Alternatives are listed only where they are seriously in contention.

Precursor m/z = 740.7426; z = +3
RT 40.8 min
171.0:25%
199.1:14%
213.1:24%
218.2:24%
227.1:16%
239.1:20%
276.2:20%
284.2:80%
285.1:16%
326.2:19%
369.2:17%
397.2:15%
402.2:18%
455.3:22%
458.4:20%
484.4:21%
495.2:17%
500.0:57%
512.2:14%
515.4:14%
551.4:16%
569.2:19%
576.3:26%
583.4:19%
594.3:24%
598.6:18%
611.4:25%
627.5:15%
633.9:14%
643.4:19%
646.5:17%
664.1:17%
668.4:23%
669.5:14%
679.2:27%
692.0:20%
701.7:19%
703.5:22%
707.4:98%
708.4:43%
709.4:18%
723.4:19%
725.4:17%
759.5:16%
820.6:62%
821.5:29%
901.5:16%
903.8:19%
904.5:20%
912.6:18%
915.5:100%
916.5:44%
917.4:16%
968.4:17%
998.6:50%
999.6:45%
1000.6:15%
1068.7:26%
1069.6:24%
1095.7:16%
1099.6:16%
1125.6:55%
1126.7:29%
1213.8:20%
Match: GLLLPDLEGVNTPEEQIAIAK (secure, 99%)
Mods: none | Monoisotopic mass: 2219.2049 Da | Mass error: +0.5 ppm | Intensity explained: 22% | Cleavages seen: 11 of 20 | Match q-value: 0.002 | Measured neutral mass: 2219.206 Da | Order taken from the database: G1-L2, P5-V10, A18-I19, A20-K21
Peaks accounted for:
171.0	b2
218.2	y2
284.2	b3
397.2	b4
402.2	y4
500.0	y9^2
515.4	y5
643.4	y6
901.5	y8
912.6	y17^2
998.6	y9
1099.6	y10
1213.8	y11

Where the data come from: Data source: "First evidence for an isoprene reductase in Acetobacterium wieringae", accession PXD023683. Experimental condition: organism: enrichment culture (Acetobacterium wieringae and Comamonas sp.); material: cells; medium: H2/bicarbonate minimal medium; treatment: no isoprene; time: 10 days. The proteins were cleaved with trypsin. Data were collected with HCD fragmentation on Orbitrap Fusion Lumos. Low-resolution MS/MS; allow 0.5 m/z on fragment masses.